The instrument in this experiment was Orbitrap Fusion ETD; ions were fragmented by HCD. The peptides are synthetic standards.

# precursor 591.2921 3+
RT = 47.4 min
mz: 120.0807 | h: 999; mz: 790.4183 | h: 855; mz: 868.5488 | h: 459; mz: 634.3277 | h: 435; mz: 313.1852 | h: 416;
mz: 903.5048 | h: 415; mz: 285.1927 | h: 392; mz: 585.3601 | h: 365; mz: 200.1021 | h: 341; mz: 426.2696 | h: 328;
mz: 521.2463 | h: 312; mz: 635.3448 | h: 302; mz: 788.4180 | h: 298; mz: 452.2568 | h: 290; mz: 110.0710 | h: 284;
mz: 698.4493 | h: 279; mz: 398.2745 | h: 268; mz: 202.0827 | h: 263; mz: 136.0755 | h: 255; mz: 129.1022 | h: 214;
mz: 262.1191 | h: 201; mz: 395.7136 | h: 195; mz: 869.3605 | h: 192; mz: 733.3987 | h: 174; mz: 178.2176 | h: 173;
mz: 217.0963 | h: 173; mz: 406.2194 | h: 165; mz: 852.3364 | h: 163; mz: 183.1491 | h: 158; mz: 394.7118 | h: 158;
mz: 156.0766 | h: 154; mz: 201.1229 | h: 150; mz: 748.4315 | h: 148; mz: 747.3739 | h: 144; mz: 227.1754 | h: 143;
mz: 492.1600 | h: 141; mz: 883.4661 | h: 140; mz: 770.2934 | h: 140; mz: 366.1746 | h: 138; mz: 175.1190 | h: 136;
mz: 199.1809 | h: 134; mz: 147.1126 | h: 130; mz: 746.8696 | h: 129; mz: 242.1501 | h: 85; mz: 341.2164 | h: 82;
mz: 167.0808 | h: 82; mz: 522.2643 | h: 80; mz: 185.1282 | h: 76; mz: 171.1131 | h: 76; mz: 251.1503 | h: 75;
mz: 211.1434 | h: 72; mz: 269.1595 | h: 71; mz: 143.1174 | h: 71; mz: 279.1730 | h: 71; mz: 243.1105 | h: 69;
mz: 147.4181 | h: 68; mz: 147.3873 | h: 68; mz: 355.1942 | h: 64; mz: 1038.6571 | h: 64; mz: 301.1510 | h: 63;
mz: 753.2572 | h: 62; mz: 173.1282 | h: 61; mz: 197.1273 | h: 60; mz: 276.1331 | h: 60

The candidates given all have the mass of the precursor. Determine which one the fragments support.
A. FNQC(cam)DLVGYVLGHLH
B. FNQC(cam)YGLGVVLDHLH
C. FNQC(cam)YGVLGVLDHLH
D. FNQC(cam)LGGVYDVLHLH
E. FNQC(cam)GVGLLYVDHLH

The answer is C, FNQC(cam)YGVLGVLDHLH.

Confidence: almost certain
Explained peaks: 110.07 [Imm-H], 120.08 [Imm-F], 136.08 [Imm-Y], 143.12 [int(LG-28)], 156.08 [y1], 171.11 [int(LG)], 243.11 [int(NQ)], 251.15 [y2-18], 262.12 [b2], 269.16 [y2], 366.17 [int(LDH)], 395.71 [y7(2+)], 406.22 [y3], 452.26 [y8(2+)], 521.25 [y4], 634.33 [y5], 733.40 [y6], 746.87 [y13-18(2+)], 747.37 [y13-18(2+) 13C], 770.29 [b6], 790.42 [y7], 852.34 [b7-17], 869.36 [b7], 903.50 [y8]